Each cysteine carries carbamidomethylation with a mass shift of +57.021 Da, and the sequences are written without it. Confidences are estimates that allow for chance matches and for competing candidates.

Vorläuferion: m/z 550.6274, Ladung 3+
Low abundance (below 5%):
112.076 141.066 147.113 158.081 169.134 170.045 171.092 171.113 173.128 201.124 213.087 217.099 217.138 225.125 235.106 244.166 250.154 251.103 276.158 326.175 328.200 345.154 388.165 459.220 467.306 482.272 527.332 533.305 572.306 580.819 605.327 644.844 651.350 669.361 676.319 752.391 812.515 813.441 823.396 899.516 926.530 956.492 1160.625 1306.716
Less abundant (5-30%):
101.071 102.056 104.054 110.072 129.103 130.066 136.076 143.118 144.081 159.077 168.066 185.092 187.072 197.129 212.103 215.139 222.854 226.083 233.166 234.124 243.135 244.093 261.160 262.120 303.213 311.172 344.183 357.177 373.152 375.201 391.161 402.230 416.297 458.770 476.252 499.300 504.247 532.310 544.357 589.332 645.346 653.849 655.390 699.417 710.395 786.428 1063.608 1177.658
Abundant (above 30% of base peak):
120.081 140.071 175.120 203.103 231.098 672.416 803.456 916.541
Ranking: {"TELENFIMQQIKR": 0.99}
PTMs: none
Elemental formula: C72H120N20O22S
Theoretical neutral mass: 1648.8607 Da
Mass error: -0.2 ppm
Share of listed intensity explained: 73%
Bonds covered: 11 of 12
Protein: UDP-glucuronosyltransferase 2B7 (UGT2B7, P16662)
Species: Homo sapiens
What each peak is: 101.071 imm Q | 102.056 imm E | 104.054 imm M | 120.081 imm F | 175.120 y1 | 203.103 a2 | 213.087 b2-H2O | 215.139 int(EL-CO) | 225.125 int(EL-H2O) | 226.083 int(EN-H2O) | 231.098 b2 | 233.166 int(FI-CO) | 234.124 int(NF-CO) | 243.135 int(EL) | 244.093 int(EN) | 261.160 int(FI) | 262.120 int(NF) | 303.213 y2 | 326.175 b3-H2O | 328.200 y5-NH3++ | 344.183 b3 | 357.177 int(LEN) | 373.152 int(ENF-H2O) | 375.201 int(NFI) | 388.165 int(MQQ) | 391.161 int(ENF) | 402.230 y6++ | 416.297 y3 | 458.770 y7++ | 504.247 int(LENF) | 527.332 y4-NH3 | 532.310 y8++ | 544.357 y4 | 580.819 y9-NH3++ | 589.332 y9++ | 644.844 y10-H2O++ | 645.346 y10-NH3++ | 653.849 y10++ | 655.390 y5-NH3 | 672.416 y5 | 710.395 y11++ | 786.428 y6-NH3 | 803.456 y6 | 899.516 y7-NH3 | 916.541 y7 | 1063.608 y8 | 1160.625 y9-NH3 | 1177.658 y9 | 1306.716 y10

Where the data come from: Origin (species): Homo sapiens. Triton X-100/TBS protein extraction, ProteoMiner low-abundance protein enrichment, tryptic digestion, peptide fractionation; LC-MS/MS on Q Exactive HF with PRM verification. For digestion, trypsin was used. Note that fragmentation was by HCD.